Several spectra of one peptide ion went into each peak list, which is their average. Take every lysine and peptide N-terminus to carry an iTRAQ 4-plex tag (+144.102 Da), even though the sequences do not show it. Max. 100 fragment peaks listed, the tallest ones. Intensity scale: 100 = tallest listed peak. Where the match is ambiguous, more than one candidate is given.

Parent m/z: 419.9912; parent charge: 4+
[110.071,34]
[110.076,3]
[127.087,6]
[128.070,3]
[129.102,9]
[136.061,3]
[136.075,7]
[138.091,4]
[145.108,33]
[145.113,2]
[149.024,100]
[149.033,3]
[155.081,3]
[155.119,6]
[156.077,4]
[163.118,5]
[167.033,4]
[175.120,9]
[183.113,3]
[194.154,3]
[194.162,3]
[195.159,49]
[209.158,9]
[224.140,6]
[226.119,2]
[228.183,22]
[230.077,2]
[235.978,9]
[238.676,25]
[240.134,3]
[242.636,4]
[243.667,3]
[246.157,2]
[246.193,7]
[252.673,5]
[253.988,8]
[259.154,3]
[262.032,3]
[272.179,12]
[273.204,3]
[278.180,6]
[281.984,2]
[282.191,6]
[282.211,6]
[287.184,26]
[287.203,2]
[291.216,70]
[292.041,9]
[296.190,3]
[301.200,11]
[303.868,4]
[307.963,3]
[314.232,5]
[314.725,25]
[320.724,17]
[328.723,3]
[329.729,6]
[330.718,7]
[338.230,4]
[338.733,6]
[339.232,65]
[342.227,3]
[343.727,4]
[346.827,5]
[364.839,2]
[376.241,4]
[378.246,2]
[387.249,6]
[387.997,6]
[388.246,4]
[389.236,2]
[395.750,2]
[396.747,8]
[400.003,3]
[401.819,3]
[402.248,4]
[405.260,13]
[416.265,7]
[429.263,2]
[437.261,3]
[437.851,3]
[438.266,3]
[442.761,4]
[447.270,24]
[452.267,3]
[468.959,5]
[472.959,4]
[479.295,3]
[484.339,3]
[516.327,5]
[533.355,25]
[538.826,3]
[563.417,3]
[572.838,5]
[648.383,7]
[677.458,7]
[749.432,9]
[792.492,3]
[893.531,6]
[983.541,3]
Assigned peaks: [(291.216, "y1"), (339.232, "y3²⁺"), (145.108, "tag ion"), (287.184, "b3-H3PO4²⁺"), (447.270, "y5²⁺"), (209.158, "b1²⁺"), (396.747, "y4²⁺"), (330.718, "y3-NH3²⁺"), (677.458, "y3"), (893.531, "y5"), (282.211, "y2²⁺"), (252.673, "b2²⁺"), (343.727, "b4-H3PO4²⁺"), (563.417, "y2"), (438.266, "y5-H2O²⁺"), (243.667, "b2-H2O²⁺"), (792.492, "y4"), (273.204, "y1-H2O")]
Sequences that fit:
  KSS(ph)ITDNKK | low
  KS(ph)SITDNKK | low

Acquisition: Sample source (organism): Plasmodium falciparum. Precursors were fragmented using HCD.